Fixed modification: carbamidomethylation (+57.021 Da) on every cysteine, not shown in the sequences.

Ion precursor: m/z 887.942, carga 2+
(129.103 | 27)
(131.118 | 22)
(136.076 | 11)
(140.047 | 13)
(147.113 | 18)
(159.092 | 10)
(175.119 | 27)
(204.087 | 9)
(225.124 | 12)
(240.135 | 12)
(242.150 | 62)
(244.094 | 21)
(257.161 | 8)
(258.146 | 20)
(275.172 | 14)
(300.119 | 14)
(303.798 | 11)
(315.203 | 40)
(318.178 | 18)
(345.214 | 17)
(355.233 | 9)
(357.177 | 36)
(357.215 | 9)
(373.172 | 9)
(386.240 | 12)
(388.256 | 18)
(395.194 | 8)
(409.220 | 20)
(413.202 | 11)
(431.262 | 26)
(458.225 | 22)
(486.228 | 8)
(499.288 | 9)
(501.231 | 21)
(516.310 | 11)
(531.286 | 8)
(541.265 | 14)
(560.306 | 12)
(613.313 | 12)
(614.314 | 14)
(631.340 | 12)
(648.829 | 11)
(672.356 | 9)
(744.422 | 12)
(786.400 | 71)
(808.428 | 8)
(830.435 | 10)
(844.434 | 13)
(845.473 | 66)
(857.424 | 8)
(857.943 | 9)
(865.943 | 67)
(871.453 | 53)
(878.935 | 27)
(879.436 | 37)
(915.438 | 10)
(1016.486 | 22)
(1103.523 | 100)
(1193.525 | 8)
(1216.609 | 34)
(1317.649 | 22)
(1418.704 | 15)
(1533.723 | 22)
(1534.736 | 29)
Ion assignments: 147.113: y1 +K; 318.178: y3 +GN; 431.262: y4 +I; 560.306: y5 +E; 786.400: y7 +PE; 915.438: y8 +E; 1016.486: y9 +T; 1103.523: y10 +S; 1216.609: y11 +I; 1317.649: y12 +T; 1418.704: y13 +T; 1533.723: y14 +D; 242.150: b2 +LQ; 357.177: b3 +D; 458.225: b4 +T; 672.356: b6 +TI; 129.103: y1-H2O; 225.124: b2-NH3; 541.265: b5-H2O; 878.935: prec-H2O++; 244.094: int QD; 879.436: prec-H2O++ isotope; 1534.736: y14 isotope
Candidate: LQDTTISTEPEEIGNK
Assignment confidence: very strong
Mods: none; Calculated monoisotopic mass: 1773.8632 Da; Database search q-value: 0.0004; Order not shown by the fragments: L1-Q2, P10-E11, G14-N15

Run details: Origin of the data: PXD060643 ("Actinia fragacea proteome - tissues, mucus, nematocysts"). The sample is from Actinia fragacea. Recorded for this sample: extract: SDT buffer protein extract, trypsin digest. Protein cleavage by trypsin. Precursors were fragmented using HCD; instrument: Q Exactive HF.